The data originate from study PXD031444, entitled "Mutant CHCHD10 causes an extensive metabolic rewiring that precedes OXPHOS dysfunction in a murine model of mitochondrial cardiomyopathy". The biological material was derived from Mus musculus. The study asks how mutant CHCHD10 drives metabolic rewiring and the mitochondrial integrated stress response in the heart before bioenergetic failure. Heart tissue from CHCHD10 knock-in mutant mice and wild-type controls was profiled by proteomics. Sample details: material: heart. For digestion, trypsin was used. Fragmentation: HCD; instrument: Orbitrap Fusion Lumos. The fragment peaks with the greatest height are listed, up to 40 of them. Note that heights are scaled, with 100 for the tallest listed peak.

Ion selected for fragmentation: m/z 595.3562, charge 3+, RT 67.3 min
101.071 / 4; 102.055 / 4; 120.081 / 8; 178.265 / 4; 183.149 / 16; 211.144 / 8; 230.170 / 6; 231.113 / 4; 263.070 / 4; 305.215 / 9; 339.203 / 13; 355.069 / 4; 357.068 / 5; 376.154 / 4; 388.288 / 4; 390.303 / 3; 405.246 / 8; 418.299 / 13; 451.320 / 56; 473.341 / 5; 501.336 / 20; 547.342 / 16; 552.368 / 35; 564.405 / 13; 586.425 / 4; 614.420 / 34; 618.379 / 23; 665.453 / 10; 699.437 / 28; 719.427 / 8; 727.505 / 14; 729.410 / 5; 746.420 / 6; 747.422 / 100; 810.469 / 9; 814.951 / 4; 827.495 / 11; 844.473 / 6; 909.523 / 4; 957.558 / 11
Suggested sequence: (tmtpro)-IEAEPIQFTK(tmtpro)
Certainty: near certain
Modifications: a TMTpro tag on the N-terminus and a TMTpro tag on K10
Theoretical neutral mass: 1783.0377 Da
Error: +5.1 ppm
Bond coverage: 9 of 9
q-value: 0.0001
Species: Mus musculus
Peak labels: Q immonium = 101.071, E immonium = 102.055, F immonium = 120.081, int. PI-CO = 183.149, int. PI = 211.144, tag ion = 305.215, int. PIQ = 339.203, a1 = 390.303, y4-H2O++ = 405.246, b1 = 418.299, y1 = 451.320, b2 = 547.342, y2 = 552.368, b3 = 618.379, y3 = 699.437, a4 = 719.427, b4-H2O = 729.410, b4 = 747.422, y4-NH3 = 810.469, y4 = 827.495, b5 = 844.473, b6 = 957.558